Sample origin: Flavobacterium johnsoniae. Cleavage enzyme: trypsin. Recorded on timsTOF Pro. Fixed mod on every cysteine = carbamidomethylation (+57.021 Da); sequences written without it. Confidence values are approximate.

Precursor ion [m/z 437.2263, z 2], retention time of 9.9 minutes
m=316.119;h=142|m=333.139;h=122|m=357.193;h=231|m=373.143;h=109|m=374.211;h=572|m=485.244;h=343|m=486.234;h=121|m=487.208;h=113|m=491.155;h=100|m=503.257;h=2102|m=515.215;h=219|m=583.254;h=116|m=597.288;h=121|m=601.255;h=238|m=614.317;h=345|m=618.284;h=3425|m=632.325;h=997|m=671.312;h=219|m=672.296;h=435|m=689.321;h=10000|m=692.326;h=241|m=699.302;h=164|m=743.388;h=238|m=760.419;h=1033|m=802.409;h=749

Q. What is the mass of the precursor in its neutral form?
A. 872.438 Da, i.e. (m/z − 1.00728) × 2.

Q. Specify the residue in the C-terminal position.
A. Arginine (R)

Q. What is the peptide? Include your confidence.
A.
* ALADEQAR (prob. 99%)

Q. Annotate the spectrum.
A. 689.321 -> y6 | 618.284 -> y5 | 503.257 -> y4 | 802.409 -> y7 | 374.211 -> y3 | 672.296 -> y6-NH3 | 485.244 -> y4-H2O | 601.255 -> y5-NH3 | 671.312 -> y6-H2O | 486.234 -> y4-NH3

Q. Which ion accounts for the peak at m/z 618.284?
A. At m/z 618.284 the ion is y5, which denotes the last 5 residues (DEQAR), charge 1+.

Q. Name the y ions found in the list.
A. y3, y4, y5, y6 and y7.

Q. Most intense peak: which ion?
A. m/z: 689.321 | Ion: y6 | Description: the last 6 residues (ADEQAR), charge 1+